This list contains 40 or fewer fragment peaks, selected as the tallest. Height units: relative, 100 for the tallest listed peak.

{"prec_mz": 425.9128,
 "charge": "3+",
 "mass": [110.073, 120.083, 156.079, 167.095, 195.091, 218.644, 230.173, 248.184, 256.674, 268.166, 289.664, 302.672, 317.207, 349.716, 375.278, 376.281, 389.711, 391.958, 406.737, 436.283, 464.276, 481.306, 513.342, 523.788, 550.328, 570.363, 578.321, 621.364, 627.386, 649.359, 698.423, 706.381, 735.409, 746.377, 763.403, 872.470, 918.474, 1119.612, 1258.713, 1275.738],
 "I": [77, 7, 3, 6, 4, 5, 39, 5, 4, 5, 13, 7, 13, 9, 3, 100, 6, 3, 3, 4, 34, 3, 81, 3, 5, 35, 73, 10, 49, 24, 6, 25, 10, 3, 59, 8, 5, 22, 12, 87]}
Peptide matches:
- [TMT6plex]-SFNAGGHK[TMT6plex] - 0.99
Mass error: +2.2 ppm | Source protein: Non-selective voltage-gated ion channel VDAC2 (Vdac2, Q60930) | Measured neutral mass: 1274.717 Da | Stretches of unproven order: none
Identified fragments: 376.28: y1, 513.34: y2, 570.36: y3, 627.39: y4, 698.42: y5, 349.72: y5²⁺, 406.74: y6²⁺, 317.21: b1, 464.28: b2, 578.32: b3, 649.36: b4, 706.38: b5, 763.40: b6, 746.38: b6-NH3, 436.28: a2, 550.33: a3, 621.36: a4, 735.41: a6, 1275.74: prec, 167.10: int. GH-CO, 195.09: int. GH, 110.07: immonium H, 120.08: immonium F, 230.17: cleaved tag

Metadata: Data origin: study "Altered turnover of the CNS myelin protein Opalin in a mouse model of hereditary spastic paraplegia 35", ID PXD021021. Derived from Mus musculus. Sample conditions: material: brain myelin; mixed conditions: wild type and FA2H knockout at 6, 13 and 17 months. The proteins underwent trypsin digestion. Which instrument? LTQ Orbitrap Velos. Where isotope peaks gave a fragment's charge, it was converted to its singly charged m/z.